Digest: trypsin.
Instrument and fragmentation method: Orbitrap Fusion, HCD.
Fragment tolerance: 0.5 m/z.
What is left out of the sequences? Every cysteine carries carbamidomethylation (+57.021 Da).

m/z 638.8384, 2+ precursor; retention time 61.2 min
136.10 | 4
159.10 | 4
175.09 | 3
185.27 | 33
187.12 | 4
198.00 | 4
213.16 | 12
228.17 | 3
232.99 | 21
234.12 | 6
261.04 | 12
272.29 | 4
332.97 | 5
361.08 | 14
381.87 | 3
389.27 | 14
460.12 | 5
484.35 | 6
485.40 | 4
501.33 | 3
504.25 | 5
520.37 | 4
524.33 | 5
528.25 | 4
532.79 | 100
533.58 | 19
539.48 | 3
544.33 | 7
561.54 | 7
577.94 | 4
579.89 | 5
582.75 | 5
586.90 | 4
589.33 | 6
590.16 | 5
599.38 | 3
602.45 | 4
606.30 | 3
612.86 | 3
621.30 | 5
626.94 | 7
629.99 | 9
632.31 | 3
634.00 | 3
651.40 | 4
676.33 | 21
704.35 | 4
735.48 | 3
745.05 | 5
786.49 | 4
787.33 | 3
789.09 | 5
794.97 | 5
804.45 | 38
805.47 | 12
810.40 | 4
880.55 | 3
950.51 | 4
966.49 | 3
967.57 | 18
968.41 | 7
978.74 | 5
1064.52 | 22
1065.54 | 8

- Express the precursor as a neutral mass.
  Taking the proton mass 1.00728 off the m/z and then multiplying by 2 gives 1275.662 Da.

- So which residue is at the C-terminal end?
  Arginine, i.e. R.

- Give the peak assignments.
  175.09 y(1) +R | 361.08 y(2) +W | 676.33 y(5) +DTV | 804.45 y(6) +Q | 967.57 y(7) +Y | 1064.52 y(8) +P | 532.79 y(8)^2 | 213.16 b(2) +VL | 544.33 y(4)-17 | 786.49 y(6)-18 | 950.51 y(7)-17 | 185.27 a(2) | 629.99 p-18^2 | 136.10 imm Y | 159.10 imm W | 805.47 y(6) iso1 | 968.41 y(7) iso1 | 1065.54 y(8) iso1

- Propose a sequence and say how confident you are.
    VLPYQDTVWR [99%]

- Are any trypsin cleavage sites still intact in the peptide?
  Count: 0.